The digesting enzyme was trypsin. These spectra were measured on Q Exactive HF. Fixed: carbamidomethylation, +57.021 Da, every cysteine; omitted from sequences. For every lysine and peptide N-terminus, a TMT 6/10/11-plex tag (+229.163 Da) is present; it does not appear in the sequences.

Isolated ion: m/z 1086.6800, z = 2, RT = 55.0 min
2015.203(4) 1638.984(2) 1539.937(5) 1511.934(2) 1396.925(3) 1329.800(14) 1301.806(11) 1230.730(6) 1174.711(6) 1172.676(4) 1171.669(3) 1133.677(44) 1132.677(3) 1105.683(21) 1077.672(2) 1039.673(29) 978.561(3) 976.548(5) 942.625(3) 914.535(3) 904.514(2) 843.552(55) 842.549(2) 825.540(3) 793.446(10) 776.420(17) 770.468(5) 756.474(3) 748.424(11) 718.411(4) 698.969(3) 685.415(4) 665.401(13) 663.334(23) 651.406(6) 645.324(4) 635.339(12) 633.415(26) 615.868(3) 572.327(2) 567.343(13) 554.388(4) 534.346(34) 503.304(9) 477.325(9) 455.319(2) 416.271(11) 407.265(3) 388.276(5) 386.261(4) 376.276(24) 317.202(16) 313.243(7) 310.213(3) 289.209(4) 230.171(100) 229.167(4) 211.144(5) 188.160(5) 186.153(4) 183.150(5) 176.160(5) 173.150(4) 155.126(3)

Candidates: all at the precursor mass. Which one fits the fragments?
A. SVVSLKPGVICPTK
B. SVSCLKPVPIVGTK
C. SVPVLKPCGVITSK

Pick B, SVSCLKPVPIVGTK.

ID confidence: 99%
Ions assigned: 183.150 = internal-PI-CO, 211.144 = internal-PI, 230.171 = cleaved tag, 289.209 = a1, 310.213 = internal-VPI, 317.202 = b1, 376.276 = y1, 388.276 = a2, 407.265 = internal-PVPI, 416.271 = b2, 455.319 = internal-KP, 477.325 = y2, 503.304 = b3, 534.346 = y3, 554.388 = internal-KPV, 615.868 = b7^2, 633.415 = y4, 635.339 = a4, 645.324 = b4-H2O, 663.334 = b4, 665.401 = b8^2, 698.969 = y9^2, 718.411 = internal-SCLK, 748.424 = a5, 770.468 = b10^2, 776.420 = b5, 825.540 = y6-H2O, 843.552 = y6, 942.625 = y7, 1039.673 = y8, 1077.672 = precursor-H2O^2, 1105.683 = a6, 1133.677 = b6, 1230.730 = b7, 1301.806 = a8, 1329.800 = b8, 1396.925 = y9, 1511.934 = a10, 1539.937 = b10